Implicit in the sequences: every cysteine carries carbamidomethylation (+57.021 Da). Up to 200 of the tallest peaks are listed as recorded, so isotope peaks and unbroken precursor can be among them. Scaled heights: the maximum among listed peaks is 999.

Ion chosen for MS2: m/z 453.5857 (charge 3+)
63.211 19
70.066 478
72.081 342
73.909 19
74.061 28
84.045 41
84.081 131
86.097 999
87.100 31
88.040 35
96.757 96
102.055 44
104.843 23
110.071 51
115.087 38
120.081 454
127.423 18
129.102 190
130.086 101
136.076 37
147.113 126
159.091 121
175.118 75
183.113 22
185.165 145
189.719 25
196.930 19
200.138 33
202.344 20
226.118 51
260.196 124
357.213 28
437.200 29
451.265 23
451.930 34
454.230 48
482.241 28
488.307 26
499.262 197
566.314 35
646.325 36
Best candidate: QRVDFPQLDIK, firm, 98%
Modifications: none; Formula: C61H99N17O18; Share of listed intensity explained: 79%; Neutral mass: 1357.735 Da
Peak labels: 70.066 [imm P], 72.081 [imm V], 74.061 [y1++], 84.045 [imm Q-NH3], 84.081 [imm K-NH3], 86.097 [imm L/I], 87.100 [imm L/I isotope], 88.040 [imm D], 120.081 [imm F], 129.102 [y1-H2O], 130.086 [y1-NH3], 147.113 [y1], 226.118 [int. PQ], 260.196 [y2], 357.213 [y6++], 454.230 [int. PQLD], 482.241 [b4-NH3], 488.307 [y4], 499.262 [b4], 646.325 [b5]

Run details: The sample was taken from Trichoplax sp. H2. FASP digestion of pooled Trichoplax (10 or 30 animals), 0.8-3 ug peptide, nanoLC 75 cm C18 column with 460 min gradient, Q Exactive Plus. Sample conditions: material: whole animals. The protease used was trypsin. Fragmentation was carried out by HCD.